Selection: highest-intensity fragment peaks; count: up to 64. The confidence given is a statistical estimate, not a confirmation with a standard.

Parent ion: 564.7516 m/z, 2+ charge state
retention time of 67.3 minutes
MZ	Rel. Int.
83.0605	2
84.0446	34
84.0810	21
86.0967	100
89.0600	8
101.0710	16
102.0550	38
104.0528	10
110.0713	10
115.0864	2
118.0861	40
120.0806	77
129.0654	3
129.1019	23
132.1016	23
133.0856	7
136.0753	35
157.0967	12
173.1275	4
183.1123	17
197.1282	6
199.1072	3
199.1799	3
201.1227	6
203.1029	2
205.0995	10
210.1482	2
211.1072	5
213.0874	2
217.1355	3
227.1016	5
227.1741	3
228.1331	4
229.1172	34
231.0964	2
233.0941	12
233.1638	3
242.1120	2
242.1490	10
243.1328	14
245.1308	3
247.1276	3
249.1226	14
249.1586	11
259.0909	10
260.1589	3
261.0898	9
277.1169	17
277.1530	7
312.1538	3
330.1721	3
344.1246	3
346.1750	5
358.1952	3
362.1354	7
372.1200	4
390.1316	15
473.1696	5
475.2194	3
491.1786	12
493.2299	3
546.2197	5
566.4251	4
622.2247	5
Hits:
1) TMEEMIFEV [99%]
PTMs: none
Formula: C49H77N9O17S2
Calculated monoisotopic mass: 1127.4879 Da
Mass error: +0.7 ppm
Bonds covered: 6 of 8
Protein: Protein phosphatase EYA3 (EYA3, Q99504)
Position in protein: 342-350
Organism: Homo sapiens
Residues the ladder does not order: T1-M2, I6-F7
Marked peaks: 118.0861 = y1; 247.1276 = y2; 233.0941 = b2; 362.1354 = b3; 491.1786 = b4; 622.2247 = b5; 229.1172 = y2-H2O; 344.1246 = b3-H2O; 473.1696 = b4-H2O; 205.0995 = a2; 217.1355 = MI-CO internal; 231.0964 = EE-CO internal; 245.1308 = MI internal; 249.1226 = FE-CO internal; 259.0909 = EE internal; 261.0898 = ME internal; 277.1169 = FE internal; 372.1200 = MEE-H2O internal; 390.1316 = MEE internal; 84.0446 = E-H2O immonium; 86.0967 = L/I immonium; 102.0550 = E immonium; 104.0528 = M immonium; 120.0806 = F immonium

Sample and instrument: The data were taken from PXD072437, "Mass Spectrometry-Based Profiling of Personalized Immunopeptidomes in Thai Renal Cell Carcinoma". The origin of the sample is Homo sapiens. Tissue pulverised and lysed; HLA class I complexes immunopurified with W6/32 antibody on Protein G; peptides eluted in 10% acetic acid; offline RP-HPLC into 11 pooled fractions; nano LC-MS/MS on Q Exactive, label-free. Sample details: material: kidney tumour tissue; clinical group: renal cell carcinoma; extract: HLA class I immunopeptides (W6/32 immunoprecipitation); fraction: 8. Measurement was carried out with no protease digestion. The data come from Q Exactive HF.